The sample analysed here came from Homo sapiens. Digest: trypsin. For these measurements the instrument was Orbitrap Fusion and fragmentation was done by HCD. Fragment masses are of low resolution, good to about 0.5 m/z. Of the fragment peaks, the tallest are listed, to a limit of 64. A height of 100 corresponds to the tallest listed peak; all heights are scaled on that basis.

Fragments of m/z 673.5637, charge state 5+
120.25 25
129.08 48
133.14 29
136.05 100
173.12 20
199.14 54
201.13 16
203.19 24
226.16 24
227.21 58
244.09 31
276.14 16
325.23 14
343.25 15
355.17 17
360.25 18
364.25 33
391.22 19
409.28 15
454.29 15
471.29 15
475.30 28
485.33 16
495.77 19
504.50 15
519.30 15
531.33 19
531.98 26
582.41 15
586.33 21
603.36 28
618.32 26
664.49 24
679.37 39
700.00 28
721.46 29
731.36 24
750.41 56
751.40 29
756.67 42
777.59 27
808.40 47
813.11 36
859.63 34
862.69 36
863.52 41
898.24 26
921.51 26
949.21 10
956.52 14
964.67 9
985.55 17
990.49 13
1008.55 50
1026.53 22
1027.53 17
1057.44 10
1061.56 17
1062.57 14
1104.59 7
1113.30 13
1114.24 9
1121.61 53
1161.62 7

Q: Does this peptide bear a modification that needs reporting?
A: No, none to report.

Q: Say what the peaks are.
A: 133.14 = y1 +N, 360.25 = y3 +KV, 475.30 = y4 +D, 603.36 = y5 +Q, 750.41 = y6 +F, 863.52 = y7 +I, 1026.53 = y8 +Y, 227.21 = b2 +IL, 364.25 = b3 +H, 859.63 = b7, 956.52 = b8 +P, 664.49 = b11²⁺ +KEN, 777.59 = b13²⁺ +II, 813.11 = b14²⁺ +A, 862.69 = b15²⁺ +V, 898.24 = b16²⁺ +A, 1113.30 = b20²⁺, 921.51 = b24³⁺, 343.25 = y3-NH3, 586.33 = y5-NH3, 1008.55 = y8-H2O, 1121.61 = y9-H2O, 1161.62 = b21-NH3²⁺, 199.14 = a2, 120.25 = imm(F), 136.05 = imm(Y), 751.40 = y6+i, 1027.53 = y8+i

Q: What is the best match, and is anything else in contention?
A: {"ILHTAWHPKENIIAVATTNNLYIFQDKVN": "high"}